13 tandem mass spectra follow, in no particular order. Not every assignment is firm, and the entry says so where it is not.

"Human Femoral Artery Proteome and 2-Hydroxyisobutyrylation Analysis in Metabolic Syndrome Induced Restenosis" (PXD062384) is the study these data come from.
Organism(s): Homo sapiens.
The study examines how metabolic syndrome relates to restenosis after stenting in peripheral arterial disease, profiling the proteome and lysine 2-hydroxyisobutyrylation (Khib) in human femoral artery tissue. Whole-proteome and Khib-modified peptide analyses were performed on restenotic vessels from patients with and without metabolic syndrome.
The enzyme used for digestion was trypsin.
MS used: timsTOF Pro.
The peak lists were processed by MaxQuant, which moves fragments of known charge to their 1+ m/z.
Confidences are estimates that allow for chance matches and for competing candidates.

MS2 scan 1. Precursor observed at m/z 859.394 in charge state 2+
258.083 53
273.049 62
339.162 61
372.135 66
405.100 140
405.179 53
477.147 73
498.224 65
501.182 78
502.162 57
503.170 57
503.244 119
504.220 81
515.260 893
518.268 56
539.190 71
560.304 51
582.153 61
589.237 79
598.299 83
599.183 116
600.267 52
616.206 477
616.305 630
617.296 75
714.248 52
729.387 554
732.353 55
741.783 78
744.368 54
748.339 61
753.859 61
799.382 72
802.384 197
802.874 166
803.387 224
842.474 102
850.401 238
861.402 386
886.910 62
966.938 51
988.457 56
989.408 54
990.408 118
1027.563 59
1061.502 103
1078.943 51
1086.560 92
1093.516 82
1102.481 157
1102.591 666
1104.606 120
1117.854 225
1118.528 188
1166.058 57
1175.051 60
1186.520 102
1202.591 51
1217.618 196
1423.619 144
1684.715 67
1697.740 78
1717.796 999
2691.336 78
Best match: NPC[+57.0215]Q[+0.9840]DPYILTPENR
Estimated probability: 0.98
Explained intensity: 59%
Fragment matches: 372.14 b3 | 498.22 y4-17 | 501.18 b4 | 502.16 internal PC[+57.0215]Q[+0.9840]D | 515.26 y4 | 598.30 y5-18 | 599.18 b5-17 | 616.21 b5 | 616.31 y5 | 729.39 y6 | 753.86 y12(2+) | 802.38 y13(2+) | 842.47 y7 | 850.40 precursor-18(2+) | 989.41 b8 | 1102.48 b9 | 1102.59 y9 | 1186.52 b10-17 | 1217.62 y10 | 1717.80 precursor

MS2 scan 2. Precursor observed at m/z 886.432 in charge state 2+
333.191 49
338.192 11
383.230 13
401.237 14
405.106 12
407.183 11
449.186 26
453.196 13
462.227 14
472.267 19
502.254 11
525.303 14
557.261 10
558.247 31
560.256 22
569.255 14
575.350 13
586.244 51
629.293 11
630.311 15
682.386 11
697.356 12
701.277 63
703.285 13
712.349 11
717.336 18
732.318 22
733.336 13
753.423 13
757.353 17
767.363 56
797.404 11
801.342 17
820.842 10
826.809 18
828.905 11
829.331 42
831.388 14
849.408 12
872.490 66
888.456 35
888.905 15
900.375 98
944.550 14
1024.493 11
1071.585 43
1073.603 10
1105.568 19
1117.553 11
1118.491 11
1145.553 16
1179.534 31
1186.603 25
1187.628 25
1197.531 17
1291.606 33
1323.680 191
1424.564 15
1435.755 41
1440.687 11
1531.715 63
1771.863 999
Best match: C[+119.0041]LIHDGAAPISLEWK
Estimated probability: 0.85
Explained intensity: 29%
Fragment matches: 333.19 y2 | 449.19 b3 | 462.23 y3 | 472.27 y8(2+) | 586.24 b4 | 701.28 b5 | 801.34 a7 | 829.33 b7 | 872.49 y7 | 900.38 b8 | 1071.59 y10 | 1179.53 b11-18 | 1186.60 y11 | 1197.53 b11 | 1323.68 y12

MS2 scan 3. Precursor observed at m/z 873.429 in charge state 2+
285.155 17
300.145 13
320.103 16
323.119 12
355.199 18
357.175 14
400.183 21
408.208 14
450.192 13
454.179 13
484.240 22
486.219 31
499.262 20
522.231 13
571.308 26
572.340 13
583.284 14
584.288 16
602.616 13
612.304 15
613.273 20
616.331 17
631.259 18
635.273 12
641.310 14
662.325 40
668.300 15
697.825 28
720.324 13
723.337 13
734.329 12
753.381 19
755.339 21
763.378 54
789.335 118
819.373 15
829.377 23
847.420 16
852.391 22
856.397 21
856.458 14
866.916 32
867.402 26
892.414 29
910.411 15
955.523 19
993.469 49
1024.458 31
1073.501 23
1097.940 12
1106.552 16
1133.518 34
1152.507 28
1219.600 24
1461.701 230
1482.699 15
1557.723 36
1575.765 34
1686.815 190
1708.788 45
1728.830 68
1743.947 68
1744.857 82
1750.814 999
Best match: VANPSGNLTETYVQD[-18.0106]R
Estimated probability: 0.85
Explained intensity: 18%
Fragment matches: 285.16 b3 | 499.26 y4 | 662.33 y5 | 753.38 b8 | 763.38 y6 | 892.41 y7 | 993.47 y8 | 1106.55 y9 | 1461.70 y13 | 1557.72 y14-18 | 1575.77 y14

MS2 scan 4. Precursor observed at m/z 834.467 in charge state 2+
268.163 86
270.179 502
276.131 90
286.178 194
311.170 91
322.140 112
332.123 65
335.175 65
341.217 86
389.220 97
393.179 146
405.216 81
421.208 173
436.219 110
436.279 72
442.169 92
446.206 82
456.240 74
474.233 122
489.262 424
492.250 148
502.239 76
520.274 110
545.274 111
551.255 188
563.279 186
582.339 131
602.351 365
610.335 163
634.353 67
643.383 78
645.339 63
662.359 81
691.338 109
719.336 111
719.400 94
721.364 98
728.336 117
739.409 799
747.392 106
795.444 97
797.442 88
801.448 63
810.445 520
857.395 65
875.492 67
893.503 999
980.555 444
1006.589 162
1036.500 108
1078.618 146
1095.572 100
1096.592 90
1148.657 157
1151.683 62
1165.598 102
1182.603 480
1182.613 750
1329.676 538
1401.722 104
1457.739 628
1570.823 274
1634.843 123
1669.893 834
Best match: VVSYAAALPAAALWHK
Estimated probability: 0.50
Fragment matches: 268.16 b3-18 | 286.18 b3 | 520.27 b5 | 662.36 b7 | 893.50 y8 | 1006.59 y9 | 1148.66 y11

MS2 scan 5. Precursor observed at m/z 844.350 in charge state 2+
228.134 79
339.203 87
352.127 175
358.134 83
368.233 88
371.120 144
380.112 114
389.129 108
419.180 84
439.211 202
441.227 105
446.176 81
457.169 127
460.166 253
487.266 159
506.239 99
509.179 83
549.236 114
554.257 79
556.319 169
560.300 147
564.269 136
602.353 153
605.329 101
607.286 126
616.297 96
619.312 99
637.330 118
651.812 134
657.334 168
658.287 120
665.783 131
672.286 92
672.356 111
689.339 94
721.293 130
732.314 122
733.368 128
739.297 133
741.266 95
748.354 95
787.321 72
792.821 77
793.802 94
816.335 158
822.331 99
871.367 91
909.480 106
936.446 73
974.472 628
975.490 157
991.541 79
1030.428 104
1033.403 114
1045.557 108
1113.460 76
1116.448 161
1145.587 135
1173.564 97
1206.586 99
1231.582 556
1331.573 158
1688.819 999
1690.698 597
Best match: NNEPVMYTYDEYK with a sodium ion in place of a proton (+21.982 Da) (unlocalised)
Estimated probability: 0.40
Fragment matches: 358.13 b3 | 439.21 y3 | 554.26 b5 | 665.78 y10(2+) | 721.29 y5-18 | 739.30 y5 | 787.32 y12(2+) | 822.33 y6-18 | 1116.45 y8-18

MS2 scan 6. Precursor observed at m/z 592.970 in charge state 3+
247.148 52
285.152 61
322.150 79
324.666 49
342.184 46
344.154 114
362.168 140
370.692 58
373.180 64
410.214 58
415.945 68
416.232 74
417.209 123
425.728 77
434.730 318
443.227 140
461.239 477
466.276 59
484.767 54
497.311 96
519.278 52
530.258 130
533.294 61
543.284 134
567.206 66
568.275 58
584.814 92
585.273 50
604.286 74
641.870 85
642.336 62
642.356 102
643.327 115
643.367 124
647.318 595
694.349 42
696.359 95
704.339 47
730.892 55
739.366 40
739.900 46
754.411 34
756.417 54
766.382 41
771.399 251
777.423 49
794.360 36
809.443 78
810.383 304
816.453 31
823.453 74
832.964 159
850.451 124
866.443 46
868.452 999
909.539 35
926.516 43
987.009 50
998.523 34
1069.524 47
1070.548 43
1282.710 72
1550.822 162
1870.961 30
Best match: [+26.0157]-TFSVWYVPEVTGTHK
Estimated probability: 0.90
Explained intensity: 50%
Fragment matches: 362.17 b3 | 425.73 y8-18(2+) | 434.73 y8(2+) | 443.23 b4-18 | 461.24 b4 | 543.28 y5 | 642.36 y6 | 647.32 b5 | 771.40 y7 | 810.38 b6 | 868.45 y8

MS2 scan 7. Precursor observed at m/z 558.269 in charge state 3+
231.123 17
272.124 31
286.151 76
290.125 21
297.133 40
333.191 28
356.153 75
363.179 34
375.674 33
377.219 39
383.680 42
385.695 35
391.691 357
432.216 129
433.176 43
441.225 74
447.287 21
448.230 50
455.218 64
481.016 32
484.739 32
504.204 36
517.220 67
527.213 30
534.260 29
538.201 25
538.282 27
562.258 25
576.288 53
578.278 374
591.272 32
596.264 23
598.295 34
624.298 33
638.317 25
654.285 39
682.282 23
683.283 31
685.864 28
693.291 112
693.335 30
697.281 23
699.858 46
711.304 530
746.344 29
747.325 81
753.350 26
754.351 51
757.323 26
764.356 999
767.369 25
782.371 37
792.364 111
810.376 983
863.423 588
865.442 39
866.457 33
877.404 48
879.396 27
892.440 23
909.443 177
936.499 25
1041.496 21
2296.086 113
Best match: KHGTDDGVVWMNWK
Estimated probability: 0.90
Explained intensity: 66%; Termini: one end was not made by the enzyme
Fragment matches: 272.12 internal DGV | 333.19 y2 | 356.15 b7(2+) | 432.22 y6(2+) | 578.28 y4 | 654.29 b6 | 693.29 b7-18 | 711.30 b7 | 747.33 y5-17 | 764.36 y5 | 792.36 b8-18 | 810.38 b8 | 863.42 y6 | 909.44 b9

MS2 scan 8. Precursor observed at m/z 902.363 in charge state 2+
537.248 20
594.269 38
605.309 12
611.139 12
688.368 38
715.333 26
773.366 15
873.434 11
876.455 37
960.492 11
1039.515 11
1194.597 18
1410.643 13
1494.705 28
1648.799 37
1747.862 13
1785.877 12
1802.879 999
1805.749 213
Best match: C[+119.0041]GNC[+57.0215]GPGYSTPLEAMK
Estimated probability: 0.40
Fragment matches: 611.14 b5 | 688.37 y6 | 876.46 y8 | 1039.52 y9 | 1410.64 y13

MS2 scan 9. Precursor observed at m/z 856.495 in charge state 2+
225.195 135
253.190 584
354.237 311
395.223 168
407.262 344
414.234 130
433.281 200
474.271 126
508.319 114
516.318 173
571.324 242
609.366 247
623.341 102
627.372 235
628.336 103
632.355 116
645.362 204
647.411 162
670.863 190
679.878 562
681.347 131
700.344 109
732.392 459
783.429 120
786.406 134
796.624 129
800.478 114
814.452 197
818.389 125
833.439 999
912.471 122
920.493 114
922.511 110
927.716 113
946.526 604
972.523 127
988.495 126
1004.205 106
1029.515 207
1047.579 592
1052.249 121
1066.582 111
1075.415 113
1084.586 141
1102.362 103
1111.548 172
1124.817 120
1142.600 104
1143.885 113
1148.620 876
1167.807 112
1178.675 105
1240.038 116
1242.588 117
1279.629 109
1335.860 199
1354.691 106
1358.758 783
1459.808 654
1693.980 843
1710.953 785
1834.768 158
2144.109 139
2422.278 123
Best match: [+26.0157]-LLTPITTLTSEQIQK
Estimated probability: 0.80
Fragment matches: 225.20 a2 | 253.19 b2 | 354.24 b3 | 433.28 b4-18 | 516.32 y4 | 627.37 internal PITTLT | 628.34 y5-17 | 645.36 y5 | 647.41 b6-18 | 679.88 y12(2+) | 732.39 y6 | 833.44 y7 | 946.53 y8 | 1047.58 y9 | 1148.62 y10 | 1178.68 b11-18 | 1358.76 y12 | 1459.81 y13

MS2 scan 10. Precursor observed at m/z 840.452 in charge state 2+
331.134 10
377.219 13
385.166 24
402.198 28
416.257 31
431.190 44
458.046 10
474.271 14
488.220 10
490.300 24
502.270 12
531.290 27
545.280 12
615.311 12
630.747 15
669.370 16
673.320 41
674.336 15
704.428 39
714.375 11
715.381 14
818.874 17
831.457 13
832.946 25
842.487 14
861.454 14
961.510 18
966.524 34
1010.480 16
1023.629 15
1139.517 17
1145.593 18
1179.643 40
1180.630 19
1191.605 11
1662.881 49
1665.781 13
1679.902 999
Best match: KGTDVNVFN[+0.9840]TILTTR
Estimated probability: 0.90
Explained intensity: 71%
Fragment matches: 377.22 y3 | 385.17 b4-17 | 402.20 b4 | 490.30 y4 | 615.31 b6 | 704.43 y6 | 714.38 b7 | 831.46 precursor-18(2+) | 861.45 b8 | 966.52 y8 | 1179.64 y10 | 1679.90 precursor

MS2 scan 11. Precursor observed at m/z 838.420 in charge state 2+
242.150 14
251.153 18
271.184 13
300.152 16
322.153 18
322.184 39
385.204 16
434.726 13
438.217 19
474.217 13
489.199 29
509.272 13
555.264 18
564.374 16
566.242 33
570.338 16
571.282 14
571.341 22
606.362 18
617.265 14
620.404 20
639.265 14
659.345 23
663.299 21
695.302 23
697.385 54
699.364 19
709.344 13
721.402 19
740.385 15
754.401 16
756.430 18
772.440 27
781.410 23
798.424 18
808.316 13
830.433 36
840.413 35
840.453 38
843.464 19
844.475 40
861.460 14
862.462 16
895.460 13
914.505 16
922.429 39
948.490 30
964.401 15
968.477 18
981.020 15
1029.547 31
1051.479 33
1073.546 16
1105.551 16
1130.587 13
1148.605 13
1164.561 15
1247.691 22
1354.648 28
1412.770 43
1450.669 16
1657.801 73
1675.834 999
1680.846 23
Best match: unidentified

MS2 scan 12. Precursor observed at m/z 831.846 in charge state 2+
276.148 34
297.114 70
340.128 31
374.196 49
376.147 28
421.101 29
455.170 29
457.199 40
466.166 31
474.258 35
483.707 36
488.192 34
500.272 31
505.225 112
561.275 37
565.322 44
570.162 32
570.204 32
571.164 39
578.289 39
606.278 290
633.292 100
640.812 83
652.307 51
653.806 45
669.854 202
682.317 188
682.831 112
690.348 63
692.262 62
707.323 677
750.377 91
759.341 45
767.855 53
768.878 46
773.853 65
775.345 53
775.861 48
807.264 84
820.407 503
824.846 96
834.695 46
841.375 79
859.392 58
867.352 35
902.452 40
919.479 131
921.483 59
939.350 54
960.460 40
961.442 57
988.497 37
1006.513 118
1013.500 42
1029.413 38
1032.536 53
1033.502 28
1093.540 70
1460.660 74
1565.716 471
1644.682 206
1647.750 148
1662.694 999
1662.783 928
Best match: SNSNS[+79.9663]SSVITTEDNK
Estimated probability: 0.75
Alternatives: SNS[+79.9663]NSSSVITTEDNK 0.20
Fragment matches for the leading candidate: 488.19 y4-17 | 505.23 y4 | 570.16 b5 | 606.28 y5 | 682.32 y13-98(2+) | 707.32 y6 | 820.41 y7 | 902.45 y8-17 | 919.48 y8 | 939.35 b9-17 | 988.50 y9-18 | 1006.51 y9 | 1093.54 y10 | 1662.69 precursor

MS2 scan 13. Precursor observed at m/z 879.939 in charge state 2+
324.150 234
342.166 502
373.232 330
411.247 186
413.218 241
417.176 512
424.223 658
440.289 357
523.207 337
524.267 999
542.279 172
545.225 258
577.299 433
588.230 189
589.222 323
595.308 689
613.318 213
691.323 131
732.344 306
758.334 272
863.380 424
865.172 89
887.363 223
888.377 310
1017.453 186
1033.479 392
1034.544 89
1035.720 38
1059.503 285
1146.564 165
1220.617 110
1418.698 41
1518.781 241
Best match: [+26.0157]-DVTVTAIGIGDMFHEK
Estimated probability: 0.85
Explained intensity: 44%
Fragment matches: 324.15 b3-18 | 342.17 b3 | 413.22 y3 | 524.27 b5-18 | 542.28 b5 | 595.31 b6-18 | 613.32 b6 | 691.32 y5 | 863.38 y7 | 1033.48 y9 | 1146.56 y10 | 1518.78 y14